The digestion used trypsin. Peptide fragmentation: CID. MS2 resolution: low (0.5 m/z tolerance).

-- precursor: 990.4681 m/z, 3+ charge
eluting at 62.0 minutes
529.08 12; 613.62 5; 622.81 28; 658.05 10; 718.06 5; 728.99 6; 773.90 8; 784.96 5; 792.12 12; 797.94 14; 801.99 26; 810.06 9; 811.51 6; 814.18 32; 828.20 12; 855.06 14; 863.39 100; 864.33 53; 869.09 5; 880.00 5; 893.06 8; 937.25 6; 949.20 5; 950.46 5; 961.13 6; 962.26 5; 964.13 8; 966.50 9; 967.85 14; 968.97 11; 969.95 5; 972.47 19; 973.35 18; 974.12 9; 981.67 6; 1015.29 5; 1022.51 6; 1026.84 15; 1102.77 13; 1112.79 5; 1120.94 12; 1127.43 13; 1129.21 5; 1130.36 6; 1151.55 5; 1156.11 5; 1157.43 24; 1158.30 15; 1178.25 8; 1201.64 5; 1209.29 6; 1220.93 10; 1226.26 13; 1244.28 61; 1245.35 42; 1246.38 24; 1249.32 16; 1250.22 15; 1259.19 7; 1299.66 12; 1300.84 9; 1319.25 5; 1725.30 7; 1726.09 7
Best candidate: GAMDPSNYYAHGYQAVPGYVVAEGTPVR
Conf.: 0.90
Calculated mass: 2968.3814 Da; Error: +0.4 ppm; Cleavages seen: 5 of 27; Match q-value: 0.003
Peak annotations:
529.08 12 [y5]; 613.62 5 [n/a]; 622.81 28 [y12^2]; 658.05 10 [y19^3 or y6]; 718.06 5 [n/a]; 728.99 6 [n/a]; 773.90 8 [n/a]; 784.96 5 [n/a]; 792.12 12 [n/a]; 797.94 14 [n/a]; 801.99 26 [n/a]; 810.06 9 [n/a]; 811.51 6 [y8-NH3]; 814.18 32 [b15^2]; 828.20 12 [n/a]; 855.06 14 [n/a]; 863.39 100 [b16^2]; 864.33 53 [n/a]; 869.09 5 [n/a]; 880.00 5 [n/a]; 893.06 8 [n/a]; 937.25 6 [n/a]; 949.20 5 [n/a]; 950.46 5 [y18^2]; 961.13 6 [n/a]; 962.26 5 [n/a]; 964.13 8 [n/a]; 966.50 9 [n/a]; 967.85 14 [n/a]; 968.97 11 [n/a]; 969.95 5 [n/a]; 972.47 19 [n/a]; 973.35 18 [n/a]; 974.12 9 [n/a]; 981.67 6 [n/a]; 1015.29 5 [n/a]; 1022.51 6 [n/a]; 1026.84 15 [n/a]; 1102.77 13 [n/a]; 1112.79 5 [n/a]; 1120.94 12 [b21^2]; 1127.43 13 [n/a]; 1129.21 5 [n/a]; 1130.36 6 [n/a]; 1151.55 5 [n/a]; 1156.11 5 [n/a]; 1157.43 24 [n/a]; 1158.30 15 [n/a]; 1178.25 8 [n/a]; 1201.64 5 [n/a]; 1209.29 6 [n/a]; 1220.93 10 [b23^2]; 1226.26 13 [n/a]; 1244.28 61 [y12]; 1245.35 42 [y12 iso1]; 1246.38 24 [n/a]; 1249.32 16 [b24^2 or y23^2]; 1250.22 15 [n/a]; 1259.19 7 [n/a]; 1299.66 12 [n/a]; 1300.84 9 [n/a]; 1319.25 5 [n/a]; 1725.30 7 [n/a]; 1726.09 7 [n/a]